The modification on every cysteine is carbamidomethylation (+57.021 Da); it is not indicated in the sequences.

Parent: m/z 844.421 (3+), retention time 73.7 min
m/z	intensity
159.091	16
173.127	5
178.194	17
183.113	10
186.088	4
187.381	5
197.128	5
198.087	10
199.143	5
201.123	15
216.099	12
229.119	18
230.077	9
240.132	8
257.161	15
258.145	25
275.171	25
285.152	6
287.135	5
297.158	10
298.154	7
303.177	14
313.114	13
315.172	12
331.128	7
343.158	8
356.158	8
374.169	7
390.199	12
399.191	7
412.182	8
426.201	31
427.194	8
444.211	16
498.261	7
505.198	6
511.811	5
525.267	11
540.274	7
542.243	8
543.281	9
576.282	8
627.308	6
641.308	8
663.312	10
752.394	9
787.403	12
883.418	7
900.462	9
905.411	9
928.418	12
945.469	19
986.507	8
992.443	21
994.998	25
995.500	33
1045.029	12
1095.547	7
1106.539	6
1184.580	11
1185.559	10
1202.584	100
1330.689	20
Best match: LDNTVVGQTSWKPISNQSWDQK (confidence 99%)
PTMs: none
Molecular formula: C111H171N31O37
Calculated mass: 2530.2452 Da
Backbone bonds with an ion: 13 of 21
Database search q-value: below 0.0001
Protein match: Serine/threonine-protein kinase N2 (PKN2, Q16513)
Position in protein: 399-420
Protein's organism: Homo sapiens
Residues whose order the peaks leave open: L1-D2, G7-W11, P13-I14, N16-Q17, Q21-K22
Labelled peaks:
1202.584	y10+
995.500	y17++ 13C
426.201	b4-H2O+
258.145	y2-NH3+
275.171	y2+
994.998	y17++
992.443	y8+
1330.689	y11+
945.469	y16++
229.119	b2+
444.211	b4+
159.091	imm W
201.123	a2+
257.161	y2-H2O+
313.114	DNT-H2O internal
390.199	y3+
216.099	NT internal
315.172	a3+
525.267	b5-H2O+
1184.580	b11-NH3+
1185.559	y10-NH3+
663.312	y5+
198.087	NT-H2O internal
905.411	y7+
543.281	b5+
230.077	DN internal
576.282	y4+
343.158	b3+
331.128	DNT internal
374.169	GQTS internal
627.308	PISNQS internal
287.135	GQT internal
199.143	VV internal
186.088	GQ internal

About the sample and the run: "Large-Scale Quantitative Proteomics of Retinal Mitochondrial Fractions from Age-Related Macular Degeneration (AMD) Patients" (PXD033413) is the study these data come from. The origin of the sample is Homo sapiens. Conditions of this sample: material: retinal pigment epithelium, organelle-enriched fraction; clinical group: no AMD (Minnesota Grading System stage 1). Proteolysis: trypsin. The spectra were recorded on Orbitrap Fusion Lumos.